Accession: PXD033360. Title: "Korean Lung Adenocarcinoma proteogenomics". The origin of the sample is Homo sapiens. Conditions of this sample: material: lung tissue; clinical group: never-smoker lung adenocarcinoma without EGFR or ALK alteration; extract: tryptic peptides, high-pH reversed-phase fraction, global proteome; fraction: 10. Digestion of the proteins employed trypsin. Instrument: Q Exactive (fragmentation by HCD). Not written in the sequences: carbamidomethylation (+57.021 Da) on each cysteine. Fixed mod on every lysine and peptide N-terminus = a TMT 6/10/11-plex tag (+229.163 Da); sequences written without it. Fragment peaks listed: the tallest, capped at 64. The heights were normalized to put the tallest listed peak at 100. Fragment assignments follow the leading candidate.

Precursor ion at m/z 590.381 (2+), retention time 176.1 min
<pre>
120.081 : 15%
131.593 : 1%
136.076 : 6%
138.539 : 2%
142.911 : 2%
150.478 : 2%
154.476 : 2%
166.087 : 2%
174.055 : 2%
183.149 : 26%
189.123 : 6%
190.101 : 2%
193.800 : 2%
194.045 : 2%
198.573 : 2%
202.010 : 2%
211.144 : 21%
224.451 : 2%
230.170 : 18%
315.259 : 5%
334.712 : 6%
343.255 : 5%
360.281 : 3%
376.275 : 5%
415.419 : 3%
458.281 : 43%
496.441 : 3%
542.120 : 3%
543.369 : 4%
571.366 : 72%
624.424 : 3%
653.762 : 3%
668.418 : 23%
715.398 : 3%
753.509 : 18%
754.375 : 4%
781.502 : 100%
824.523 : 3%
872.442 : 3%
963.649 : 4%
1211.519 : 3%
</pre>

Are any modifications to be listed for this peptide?
Nope.

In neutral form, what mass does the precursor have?
1178.747 Da, the result of (m/z minus 1.00728) times 2.

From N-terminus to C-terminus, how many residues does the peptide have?
9 residues.

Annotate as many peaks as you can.
189.12 -> y(2)+, 343.26 -> b(1)+, 458.28 -> b(2)+, 571.37 -> b(3)+, 668.42 -> b(4)+, 781.50 -> b(5)+, 315.26 -> a(1)+, 543.37 -> a(3)+, 753.51 -> a(5)+, 183.15 -> internal-LP-CO, 211.14 -> internal-LP, 230.17 -> cleaved tag

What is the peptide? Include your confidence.
IDLPLPIVA 99%

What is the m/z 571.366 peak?
The peak at m/z 571.366 is assigned to b(3)+, which represents the first 3 residues (IDL), charge 1+.

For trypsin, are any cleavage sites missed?
No missed cleavages.